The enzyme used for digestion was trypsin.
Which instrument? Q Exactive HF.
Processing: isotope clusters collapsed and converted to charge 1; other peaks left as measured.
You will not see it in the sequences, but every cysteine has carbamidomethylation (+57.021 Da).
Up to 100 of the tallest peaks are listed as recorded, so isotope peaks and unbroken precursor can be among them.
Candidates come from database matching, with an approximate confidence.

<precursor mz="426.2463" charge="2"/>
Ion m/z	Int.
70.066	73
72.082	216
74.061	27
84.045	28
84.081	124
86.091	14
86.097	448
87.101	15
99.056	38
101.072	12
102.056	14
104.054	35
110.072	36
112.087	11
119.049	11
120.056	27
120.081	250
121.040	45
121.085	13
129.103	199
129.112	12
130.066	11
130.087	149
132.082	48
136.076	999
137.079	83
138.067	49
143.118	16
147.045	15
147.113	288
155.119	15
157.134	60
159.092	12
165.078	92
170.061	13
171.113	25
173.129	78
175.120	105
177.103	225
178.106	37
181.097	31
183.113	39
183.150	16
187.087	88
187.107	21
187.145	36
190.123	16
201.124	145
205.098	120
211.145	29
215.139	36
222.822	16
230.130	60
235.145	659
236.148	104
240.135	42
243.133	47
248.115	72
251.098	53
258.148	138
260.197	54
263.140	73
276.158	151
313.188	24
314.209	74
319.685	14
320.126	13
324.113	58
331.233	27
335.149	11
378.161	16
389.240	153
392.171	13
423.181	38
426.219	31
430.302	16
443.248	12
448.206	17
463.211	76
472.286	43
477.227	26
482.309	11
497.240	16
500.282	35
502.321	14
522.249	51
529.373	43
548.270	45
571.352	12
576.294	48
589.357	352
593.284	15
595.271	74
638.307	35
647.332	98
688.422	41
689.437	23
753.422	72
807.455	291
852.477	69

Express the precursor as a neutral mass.
850.478 Da. Working: subtract the proton mass 1.00728 from the m/z, then multiply by 2.

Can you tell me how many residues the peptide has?
A total of 7 residues.

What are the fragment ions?
147.113 y1 | 276.158 y2 | 389.240 y3 | 502.321 y4 | 589.357 y5 | 688.422 y6 | 263.140 b2 | 129.103 y1-H2O | 130.087 y1-NH3 | 258.148 y2-H2O | 571.352 y5-H2O | 235.145 a2 | 173.129 internal SI-CO | 183.113 internal SI-H2O | 187.107 internal VS | 201.124 internal SI | 215.139 internal LE-CO | 243.133 internal LE | 314.209 internal SIL | 443.248 internal SILE | 72.082 immonium V | 84.045 immonium E-H2O | 84.081 immonium K-NH3 | 86.097 immonium L/I | 102.056 immonium E | 136.076 immonium Y | 87.101 immonium L/I iso1 | 137.079 immonium Y iso1 | 236.148 a2 iso1

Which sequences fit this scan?
YVSILEK (99%)